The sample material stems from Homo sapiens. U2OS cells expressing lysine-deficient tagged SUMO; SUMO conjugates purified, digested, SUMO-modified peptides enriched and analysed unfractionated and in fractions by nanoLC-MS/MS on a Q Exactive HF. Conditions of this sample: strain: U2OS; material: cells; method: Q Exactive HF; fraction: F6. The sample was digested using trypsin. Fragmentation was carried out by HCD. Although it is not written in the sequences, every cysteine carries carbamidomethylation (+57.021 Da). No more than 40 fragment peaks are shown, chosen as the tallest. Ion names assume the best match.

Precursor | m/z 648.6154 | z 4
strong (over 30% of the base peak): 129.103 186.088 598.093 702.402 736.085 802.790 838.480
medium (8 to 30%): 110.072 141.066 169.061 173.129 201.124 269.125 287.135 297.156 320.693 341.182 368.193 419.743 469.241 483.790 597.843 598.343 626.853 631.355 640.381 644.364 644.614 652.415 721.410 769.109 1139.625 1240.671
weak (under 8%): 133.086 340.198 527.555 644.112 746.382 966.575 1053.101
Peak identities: 640.381 (y6); 320.693 (y6++); 838.480 (y8); 419.743 (y8++); 966.575 (y9); 483.790 (y9++); 1053.101 (y20++); 702.402 (y20+++); 736.085 (y21+++); 769.109 (y22+++); 802.790 (y23+++); 186.088 (b2); 287.135 (b3); 169.061 (b2-NH3); 269.125 (b3-H2O); 368.193 (b4-H2O); 469.241 (b5-H2O); 644.112 (parent-H2O++++); 644.364 (parent-NH3++++); 173.129 (internal TV-CO); 201.124 (internal TV); 644.614 (parent-NH3++++ 13C)
Possible peptides:
* ANTVTPAVGRLEVSMVKPTPGLTPR (0.90)
PTMs: none | Chemical formula: C113H195N33O34S | Theoretical neutral mass: 2590.4265 Da | Error: +2.3 ppm | Backbone bonds with an ion: 7 of 24 | Protein: Borealin (CDCA8, Q53HL2) | Taxon: Homo sapiens | Neutral mass: 2590.432 Da